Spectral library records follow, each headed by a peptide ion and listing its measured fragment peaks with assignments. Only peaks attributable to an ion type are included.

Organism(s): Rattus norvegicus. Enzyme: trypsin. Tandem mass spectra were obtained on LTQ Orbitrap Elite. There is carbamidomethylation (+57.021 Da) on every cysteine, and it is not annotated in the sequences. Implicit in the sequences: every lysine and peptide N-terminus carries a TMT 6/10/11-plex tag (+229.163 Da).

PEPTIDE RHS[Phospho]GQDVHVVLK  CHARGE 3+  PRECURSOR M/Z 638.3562
110.071 68 imm(H)
209.140 18 internal-VH-CO
230.170 38 whole tag
237.135 25 internal-VH
296.679 6 b3-H3PO4++
336.203 10 internal-VHV
344.249 9 y4++
376.276 51 y1
386.273 11 b1
412.781 17 y5++
446.733 57 b6-H3PO4++
489.360 61 y2
495.721 24 b6++
496.267 16 b7-H3PO4++
545.256 7 b7++
564.797 52 b8-H3PO4++
588.428 100 y3
592.353 9 b3-H3PO4
605.697 35 precursor-H3PO4+++
613.788 11 b8++
614.332 13 b9-H3PO4++
663.865 10 b10-H3PO4++
687.497 62 y4
824.556 15 y5
892.459 33 b6-H3PO4
990.437 7 b6
991.525 12 b7-H3PO4
Match probability: 99%